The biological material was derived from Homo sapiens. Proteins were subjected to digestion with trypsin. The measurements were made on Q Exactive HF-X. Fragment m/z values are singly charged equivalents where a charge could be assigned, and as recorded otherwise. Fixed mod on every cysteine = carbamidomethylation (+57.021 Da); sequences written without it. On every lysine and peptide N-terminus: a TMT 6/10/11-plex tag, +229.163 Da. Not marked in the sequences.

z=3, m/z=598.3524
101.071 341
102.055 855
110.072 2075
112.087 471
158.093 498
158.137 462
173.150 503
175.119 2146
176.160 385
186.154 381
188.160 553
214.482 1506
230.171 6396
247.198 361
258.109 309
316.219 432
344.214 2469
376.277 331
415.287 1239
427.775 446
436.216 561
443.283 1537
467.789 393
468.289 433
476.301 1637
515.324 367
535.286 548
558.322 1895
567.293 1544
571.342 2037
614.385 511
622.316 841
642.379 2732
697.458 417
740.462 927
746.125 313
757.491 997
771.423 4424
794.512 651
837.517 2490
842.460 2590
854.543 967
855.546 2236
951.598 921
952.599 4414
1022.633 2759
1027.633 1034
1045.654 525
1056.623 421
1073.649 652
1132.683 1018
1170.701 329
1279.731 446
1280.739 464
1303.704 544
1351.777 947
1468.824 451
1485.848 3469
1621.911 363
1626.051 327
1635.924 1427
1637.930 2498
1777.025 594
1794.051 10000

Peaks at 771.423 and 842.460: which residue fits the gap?
Here the gap is 71.037, a match for alanine (A) with its residue mass of 71.037.

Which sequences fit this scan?
NVAGAEAPPPQKR
Confidence in the match: 0.99
Lower-ranked matches: -

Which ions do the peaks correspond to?
y1 = 175.119, y4 = 757.491, y5 = 854.543, y5^2 = 427.775, y6 = 951.598, y6^2 = 476.301, y7 = 1022.633, y10 = 1279.731, b1 = 344.214, b2 = 443.283, b4 = 571.342, b5 = 642.379, b6 = 771.423, b7 = 842.460, y1-NH3 = 158.093, y4-NH3 = 740.462, y5-NH3 = 837.517, y6-NH3^2 = 467.789, a1 = 316.219, a2 = 415.287, a5 = 614.385, int(GAE) = 258.109, Imm-Q = 101.071, Imm-E = 102.055, Imm-R-NH3 = 112.087, whole tag = 230.171, y6-NH3^2 isotope = 468.289, y10 isotope = 1280.739

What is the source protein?
tRNA (guanine-N(7)-)-methyltransferase (METTL1, Q9UBP6), residues 7 to 19.